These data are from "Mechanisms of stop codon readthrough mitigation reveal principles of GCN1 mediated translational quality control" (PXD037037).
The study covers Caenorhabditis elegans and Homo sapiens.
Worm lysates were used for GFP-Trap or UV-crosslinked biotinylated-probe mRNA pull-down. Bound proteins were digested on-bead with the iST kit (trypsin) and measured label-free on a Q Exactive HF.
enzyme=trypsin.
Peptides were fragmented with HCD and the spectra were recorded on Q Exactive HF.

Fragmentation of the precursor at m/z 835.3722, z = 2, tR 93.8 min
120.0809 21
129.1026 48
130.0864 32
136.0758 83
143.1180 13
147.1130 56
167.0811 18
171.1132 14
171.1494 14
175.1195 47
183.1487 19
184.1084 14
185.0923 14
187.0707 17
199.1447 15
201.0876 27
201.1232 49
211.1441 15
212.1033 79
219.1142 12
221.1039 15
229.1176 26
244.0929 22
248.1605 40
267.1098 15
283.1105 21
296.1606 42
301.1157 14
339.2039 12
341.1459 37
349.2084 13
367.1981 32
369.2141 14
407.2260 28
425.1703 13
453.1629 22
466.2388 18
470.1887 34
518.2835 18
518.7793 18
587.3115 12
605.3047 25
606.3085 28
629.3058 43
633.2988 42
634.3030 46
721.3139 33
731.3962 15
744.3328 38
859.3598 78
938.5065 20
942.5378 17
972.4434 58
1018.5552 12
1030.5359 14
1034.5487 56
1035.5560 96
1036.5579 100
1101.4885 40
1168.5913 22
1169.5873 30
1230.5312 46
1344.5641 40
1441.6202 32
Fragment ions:
175.1195  y1 +R
466.2388  y4 +SGF
629.3058  y5 +Y
744.3328  y6 +D
859.3598  y7 +D
972.4434  y8 +I
1101.4885  y9 +E
1230.5312  y10 +E
1344.5641  y11 +N
1441.6202  y12 +P
721.3139  y12++
229.1176  b2 +VE
201.1232  a2
341.1459  EPN internal
470.1887  EPNE internal
120.0809  F immonium
136.0758  Y immonium
Assignment: VEPNEEIDDYSGFR
How sure: 0.99
Lower-ranked matches: n/a
Formula: C72H104N18O28 | Calculated mass: 1668.7267 Da | Precursor mass error: +1.9 ppm | Bonds covered: 10 of 13 | Protein: Serpentine Receptor, class R (srr-4, H2KYR4) | Protein positions: 133-146 | Species: Caenorhabditis elegans | Residues the ladder does not order: V1-E2, S11-F13